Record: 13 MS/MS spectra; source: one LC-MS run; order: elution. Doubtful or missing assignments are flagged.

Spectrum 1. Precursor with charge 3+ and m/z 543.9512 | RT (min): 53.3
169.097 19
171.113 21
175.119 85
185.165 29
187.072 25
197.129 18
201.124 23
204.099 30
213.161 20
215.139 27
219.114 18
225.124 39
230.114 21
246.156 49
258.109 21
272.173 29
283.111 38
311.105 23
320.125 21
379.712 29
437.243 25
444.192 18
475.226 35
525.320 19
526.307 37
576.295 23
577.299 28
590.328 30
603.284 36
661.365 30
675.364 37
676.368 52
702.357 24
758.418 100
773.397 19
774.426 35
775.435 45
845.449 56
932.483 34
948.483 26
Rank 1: IGVGGGAASSVAVQGGDAR at M+1
Match probability: 0.90
Bonds covered: 7 of 18
Interpreted peaks:
175.119	y1
246.156	y2
603.284	y6
475.226	y5
702.357	y7
171.113	b2
230.114	internal AAS
773.397	y8

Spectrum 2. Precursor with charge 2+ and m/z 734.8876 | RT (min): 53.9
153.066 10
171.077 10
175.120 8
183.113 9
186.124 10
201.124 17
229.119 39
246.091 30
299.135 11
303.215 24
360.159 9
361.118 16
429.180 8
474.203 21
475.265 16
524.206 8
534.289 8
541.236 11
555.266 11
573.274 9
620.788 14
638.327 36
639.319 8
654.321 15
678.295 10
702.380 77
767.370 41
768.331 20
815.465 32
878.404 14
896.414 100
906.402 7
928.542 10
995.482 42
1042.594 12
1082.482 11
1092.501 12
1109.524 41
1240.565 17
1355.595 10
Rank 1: (+42.01)-GAQQNIIPASTGAAK
Match probability: 0.75
Interpreted peaks:
702.380	y8
815.465	y9
201.124	y2-NH3
654.321	b6
1042.594	y11
299.135	b3
541.236	b5
153.066	b2-H2O
928.542	y10
171.077	b2
534.289	y6
524.206	b5-NH3

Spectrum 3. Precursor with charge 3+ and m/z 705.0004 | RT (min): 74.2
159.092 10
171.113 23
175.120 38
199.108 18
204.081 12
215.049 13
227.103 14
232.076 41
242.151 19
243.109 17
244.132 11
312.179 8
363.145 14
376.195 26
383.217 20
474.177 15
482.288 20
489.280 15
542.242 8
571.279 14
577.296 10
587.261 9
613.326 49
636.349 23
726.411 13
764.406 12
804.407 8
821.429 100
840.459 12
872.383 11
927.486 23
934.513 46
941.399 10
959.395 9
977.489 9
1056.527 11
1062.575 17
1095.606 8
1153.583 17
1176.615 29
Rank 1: TPTEAAWDSPESNIMVAHR at M+1
Match probability: 0.99
Bonds covered: 13 of 18
Interpreted peaks:
613.326	y5
175.120	y1
171.113	a2
927.486	y8
383.217	y3
482.288	y4
199.108	b2
1153.583	y10
227.103	internal PE
571.279	b6
726.411	y6
840.459	y7
872.383	b8
1056.527	y9
159.092	immonium W
577.296	y10(2+)
941.399	b9-H2O
312.179	y2

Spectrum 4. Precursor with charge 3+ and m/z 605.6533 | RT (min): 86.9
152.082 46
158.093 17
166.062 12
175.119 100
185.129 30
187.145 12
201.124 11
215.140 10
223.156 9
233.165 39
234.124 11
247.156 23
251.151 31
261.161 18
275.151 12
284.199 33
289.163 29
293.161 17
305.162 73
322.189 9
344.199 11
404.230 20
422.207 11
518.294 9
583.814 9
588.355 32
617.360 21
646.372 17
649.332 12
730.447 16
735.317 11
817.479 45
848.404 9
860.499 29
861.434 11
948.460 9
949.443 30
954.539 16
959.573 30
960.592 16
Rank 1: (+42.01)-HLEINPDHSIVETLR
Match probability: 0.80
Interpreted peaks:
175.119	y1
152.082	a1
817.479	y7
617.360	y5
158.093	y1-NH3
293.161	b2
730.447	y6
954.539	y8
649.332	b5
275.151	b2-H2O
422.207	b3
518.294	y4
583.814	y10(2+)

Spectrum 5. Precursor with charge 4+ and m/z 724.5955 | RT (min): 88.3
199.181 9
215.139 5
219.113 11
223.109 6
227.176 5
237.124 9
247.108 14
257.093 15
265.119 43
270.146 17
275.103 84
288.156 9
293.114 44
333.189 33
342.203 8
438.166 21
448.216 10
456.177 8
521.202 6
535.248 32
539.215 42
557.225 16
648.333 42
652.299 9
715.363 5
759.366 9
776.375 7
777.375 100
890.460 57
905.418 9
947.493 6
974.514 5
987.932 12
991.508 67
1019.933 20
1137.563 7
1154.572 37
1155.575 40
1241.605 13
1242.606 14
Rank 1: SSILLDVKPWDDETDM(+15.99)KEMENQVR at M+1
Match probability: 0.50
Close rivals: SSILLDVKPW(+15.99)DDETDMKEMENQVR at M+1 0.05
The site of the modification is ambiguous.
Interpreted peaks for the first candidate:
777.375	y6 M+1
1019.933	y16(2+)
270.146	b3-H2O
987.932	y16-CH4SO(2+)
905.418	y7
288.156	b3
776.375	y6

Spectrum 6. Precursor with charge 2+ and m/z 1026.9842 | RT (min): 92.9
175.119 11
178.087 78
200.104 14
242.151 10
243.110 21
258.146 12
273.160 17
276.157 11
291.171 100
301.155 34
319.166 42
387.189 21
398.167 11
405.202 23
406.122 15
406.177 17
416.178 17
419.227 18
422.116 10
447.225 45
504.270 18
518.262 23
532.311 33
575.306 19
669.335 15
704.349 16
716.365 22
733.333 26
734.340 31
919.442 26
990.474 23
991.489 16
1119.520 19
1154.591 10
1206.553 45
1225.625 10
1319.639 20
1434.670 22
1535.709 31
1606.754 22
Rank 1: (+42.01)-YIQATDLSEASQEAVEEK
Match probability: 0.85
Bonds covered: 14 of 17
Interpreted peaks:
291.171	a2
178.087	a1
1206.553	y11
447.225	b3
319.166	b2
301.155	b2-H2O
1535.709	y14
734.340	b6
919.442	y8
405.202	y3
518.262	b4
990.474	y9
1606.754	y15
1434.670	y13
387.189	y3-H2O
1319.639	y12
575.306	y5
1119.520	y10
419.227	a3
504.270	y4
416.178	internal QATD
704.349	y6
200.104	internal QA
258.146	y2-H2O
276.157	y2
242.151	internal IQ

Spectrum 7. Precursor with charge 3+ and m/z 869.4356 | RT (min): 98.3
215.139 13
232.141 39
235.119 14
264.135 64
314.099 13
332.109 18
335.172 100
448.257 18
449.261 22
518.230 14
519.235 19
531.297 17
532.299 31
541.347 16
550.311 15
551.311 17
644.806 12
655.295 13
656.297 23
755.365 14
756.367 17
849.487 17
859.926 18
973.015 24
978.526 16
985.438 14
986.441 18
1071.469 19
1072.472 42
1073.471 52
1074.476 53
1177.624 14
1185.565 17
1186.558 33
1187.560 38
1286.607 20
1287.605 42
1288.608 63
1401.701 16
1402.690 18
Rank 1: ESDLTDPHYKELAQQ(+0.98)SLNQFLK at M+1
Match probability: 0.40
Interpreted peaks:
973.015	y16(2+)
332.109	b3
849.487	y7
978.526	y8
1177.624	y10
314.099	b3-H2O

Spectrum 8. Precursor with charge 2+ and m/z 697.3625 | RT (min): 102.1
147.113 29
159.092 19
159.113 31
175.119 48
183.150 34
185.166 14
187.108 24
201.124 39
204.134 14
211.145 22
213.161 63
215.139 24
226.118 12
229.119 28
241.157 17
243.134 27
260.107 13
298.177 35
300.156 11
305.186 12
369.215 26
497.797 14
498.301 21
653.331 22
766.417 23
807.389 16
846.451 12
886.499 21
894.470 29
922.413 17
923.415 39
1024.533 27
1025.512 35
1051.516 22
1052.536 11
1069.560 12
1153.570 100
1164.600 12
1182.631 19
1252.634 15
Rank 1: (+42.01)-VVGAMQLYSVER
Match probability: 0.85
Bonds covered: 8 of 11
Interpreted peaks:
1153.570	y10
213.161	a2
175.119	y1
201.124	internal VE-CO
298.177	b3
1025.512	y8
159.113	internal SV-CO
894.470	y7
229.119	internal VE
369.215	b4
187.108	internal SV
766.417	y6
653.331	y5
241.157	b2
1252.634	y11
260.107	internal MQ

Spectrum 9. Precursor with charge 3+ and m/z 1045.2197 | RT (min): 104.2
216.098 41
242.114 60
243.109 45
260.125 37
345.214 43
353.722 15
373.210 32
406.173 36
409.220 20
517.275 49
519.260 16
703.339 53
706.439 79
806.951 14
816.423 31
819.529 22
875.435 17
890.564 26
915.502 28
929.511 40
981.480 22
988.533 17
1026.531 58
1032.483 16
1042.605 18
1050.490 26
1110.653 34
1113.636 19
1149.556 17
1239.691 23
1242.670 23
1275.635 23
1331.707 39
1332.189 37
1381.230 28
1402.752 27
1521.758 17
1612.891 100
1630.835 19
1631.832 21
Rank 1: TTGIVLD(-18.01)SGDGVSHTVPIYEGYALPHAILR
Match probability: 0.10
Close rivals: TTGIVLDSGD(-18.01)GVSHTVPIYEGYALPHAILR 0.10; TTGIVLDSGDGVSHT(-18.01)VPIYEGYALPHAILR 0.10
The site of the modification is ambiguous.
Interpreted peaks for the first candidate:
1612.891	y14
706.439	y6
242.114	b3-H2O
345.214	y6-NH3(2+)
1331.707	y25(2+)
260.125	b3
1110.653	y10
373.210	b4
1381.230	y26(2+)
1402.752	y12
890.564	y8
1239.691	y11
819.529	y7
1521.758	b16
353.722	y6(2+)
806.951	y14(2+)

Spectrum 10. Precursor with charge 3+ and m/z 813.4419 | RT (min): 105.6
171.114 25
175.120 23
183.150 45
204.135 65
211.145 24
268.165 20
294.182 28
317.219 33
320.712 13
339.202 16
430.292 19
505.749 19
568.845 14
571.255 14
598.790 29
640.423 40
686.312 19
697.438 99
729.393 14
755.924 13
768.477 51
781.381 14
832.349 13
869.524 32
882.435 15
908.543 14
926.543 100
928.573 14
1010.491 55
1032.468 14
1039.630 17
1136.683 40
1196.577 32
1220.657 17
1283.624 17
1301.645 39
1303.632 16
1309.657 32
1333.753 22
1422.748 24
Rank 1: LGVSLTFSHETEPLGTAGPLALAR at M+1
Match probability: 0.90
Bonds covered: 9 of 23
Interpreted peaks:
926.543	y10
697.438	y7
768.477	y8
183.150	internal PL-CO
640.423	y6
1136.683	y12
1301.645	b12
869.524	y9
171.114	b2
211.145	internal PL
175.120	y1
268.165	internal PLG
1039.630	y11
1283.624	b12-H2O
339.202	b4-H2O
568.845	y12(2+)
908.543	y10-H2O
320.712	y6(2+)

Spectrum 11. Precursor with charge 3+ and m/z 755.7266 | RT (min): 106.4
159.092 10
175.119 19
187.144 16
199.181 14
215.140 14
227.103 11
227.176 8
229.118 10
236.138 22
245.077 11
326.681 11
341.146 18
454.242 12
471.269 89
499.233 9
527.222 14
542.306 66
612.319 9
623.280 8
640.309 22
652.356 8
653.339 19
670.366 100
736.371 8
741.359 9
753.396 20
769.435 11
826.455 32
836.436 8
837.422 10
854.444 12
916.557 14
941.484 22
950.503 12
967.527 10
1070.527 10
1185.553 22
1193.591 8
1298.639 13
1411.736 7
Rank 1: LTPENWLILDEN(+0.98)GVQAPAQR
Match probability: 0.99
Bonds covered: 13 of 19
Interpreted peaks:
670.366	y6
471.269	y4
542.306	y5
826.455	y8
236.138	y4(2+)
1185.553	y11
941.484	y9
640.309	internal PENWL
753.396	internal PENWLI
653.339	y6-NH3
175.119	y1
341.146	internal PEN
187.144	a2
215.140	b2
199.181	internal LI-CO
1298.639	y12
950.503	b8-NH3
454.242	y4-NH3
854.444	b7
245.077	internal DE
769.435	y7
227.103	internal PE
837.422	b7-NH3
159.092	immonium W
229.118	internal LD
1070.527	y10
967.527	b8
741.359	b6
227.176	internal LI
836.436	b7-H2O

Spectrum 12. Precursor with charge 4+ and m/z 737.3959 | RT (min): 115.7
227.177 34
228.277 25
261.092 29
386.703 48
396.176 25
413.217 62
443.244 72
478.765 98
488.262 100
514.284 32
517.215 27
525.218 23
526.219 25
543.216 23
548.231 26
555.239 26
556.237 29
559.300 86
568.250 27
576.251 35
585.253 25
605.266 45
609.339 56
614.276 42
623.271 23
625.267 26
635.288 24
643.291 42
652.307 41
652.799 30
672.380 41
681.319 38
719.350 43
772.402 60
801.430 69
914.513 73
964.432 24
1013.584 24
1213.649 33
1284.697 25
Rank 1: (+57.02)-VGAGAPVYLAAVMEYLAAEVLELAGNAAR
Match probability: 0.30
Interpreted peaks:
488.262	y5
559.300	y6
914.513	y9
801.430	y8
413.217	b5
772.402	b8
609.339	b7
672.380	y7
1213.649	y12
1284.697	y13
1013.584	y10

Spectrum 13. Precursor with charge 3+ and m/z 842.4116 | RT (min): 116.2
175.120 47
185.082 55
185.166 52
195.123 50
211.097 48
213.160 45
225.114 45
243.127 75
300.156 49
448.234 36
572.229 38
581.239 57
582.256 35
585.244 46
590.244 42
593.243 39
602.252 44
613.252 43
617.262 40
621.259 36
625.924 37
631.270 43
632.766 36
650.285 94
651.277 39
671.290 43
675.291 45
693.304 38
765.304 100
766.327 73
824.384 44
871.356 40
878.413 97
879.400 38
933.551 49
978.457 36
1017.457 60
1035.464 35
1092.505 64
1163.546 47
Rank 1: IEFGVDTEGSIVLADVIDSDSWR at M+2
Match probability: 0.90
Bonds covered: 8 of 22
Interpreted peaks:
765.304	y6
878.413	y7
650.285	y5
1092.505	y9
1017.457	b10-H2O
300.156	internal LAD
175.120	y1
1163.546	y10
448.234	y3
1035.464	b10

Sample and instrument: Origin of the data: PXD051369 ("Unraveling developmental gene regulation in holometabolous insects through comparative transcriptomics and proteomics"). Sample origin: Bombyx mori. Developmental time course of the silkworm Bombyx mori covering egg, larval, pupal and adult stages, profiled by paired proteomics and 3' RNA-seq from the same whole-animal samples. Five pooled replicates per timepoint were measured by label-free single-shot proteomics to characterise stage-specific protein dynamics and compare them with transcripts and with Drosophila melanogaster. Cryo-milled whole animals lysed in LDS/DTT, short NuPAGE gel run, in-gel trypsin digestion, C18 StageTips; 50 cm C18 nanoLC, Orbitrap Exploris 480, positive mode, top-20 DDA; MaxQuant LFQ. Sample details: material: whole animal; time: pupa, day 3 post-pupation; stage: pupa. For digestion, trypsin was used. Measured on Orbitrap Exploris 480 (HCD).